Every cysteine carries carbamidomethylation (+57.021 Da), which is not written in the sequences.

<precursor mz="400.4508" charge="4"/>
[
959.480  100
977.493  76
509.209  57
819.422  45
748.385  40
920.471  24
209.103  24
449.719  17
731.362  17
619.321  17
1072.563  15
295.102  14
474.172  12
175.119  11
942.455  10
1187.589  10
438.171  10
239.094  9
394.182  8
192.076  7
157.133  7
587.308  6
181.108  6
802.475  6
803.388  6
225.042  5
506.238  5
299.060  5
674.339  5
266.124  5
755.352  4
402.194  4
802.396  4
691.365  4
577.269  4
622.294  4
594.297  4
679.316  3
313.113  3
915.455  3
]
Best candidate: AHGQDLGTAGSCLRR
Confidence in the match: very high
PTMs: only the fixed ones
Formula: C63H107N25O22S
Calculated monoisotopic mass: 1597.7743 Da
Backbone bonds with an ion: 10 of 14
Protein: Collagen alpha-5(IV) chain (COL4A5, P29400)
Position in protein: 1498-1512
Observed mass: 1597.774 Da
What each peak is:
[
959.480  100 [y(9)-H2O]
977.493  76 [y(9)]
509.209  57 [b(5)]
819.422  45 [y(7)]
748.385  40 [y(6)]
920.471  24 [y(8)]
209.103  24 [b(2)]
449.719  17 [unknown]
731.362  17 [y(6)-NH3]
619.321  17 [unknown]
1072.563  15 [y(10)-H2O]
295.102  14 [unknown]
474.172  12 [unknown]
175.119  11 [y(1)]
942.455  10 [unknown]
1187.589  10 [y(11)-H2O]
438.171  10 [internal HGQD]
239.094  9 [unknown]
394.182  8 [b(4)]
192.076  7 [unknown]
157.133  7 [unknown]
587.308  6 [y(4)-NH3]
181.108  6 [a(2)]
802.475  6 [unknown]
803.388  6 [unknown]
225.042  5 [unknown]
506.238  5 [unknown]
299.060  5 [unknown]
674.339  5 [y(5)-NH3]
266.124  5 [b(3)]
755.352  4 [unknown]
402.194  4 [unknown]
802.396  4 [y(7)-NH3]
691.365  4 [y(5)]
577.269  4 [unknown]
622.294  4 [b(6)]
594.297  4 [y(11)-H2O++]
679.316  3 [b(7)]
313.113  3 [unknown]
915.455  3 [unknown]
]

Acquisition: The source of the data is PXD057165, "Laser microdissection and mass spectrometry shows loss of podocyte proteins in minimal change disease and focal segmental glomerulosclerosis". Species sampled: Homo sapiens. Sample conditions: material: kidney glomeruli (laser-microdissected, FFPE biopsy); clinical group: membranous nephropathy. Enzyme: trypsin. Run on Q Exactive.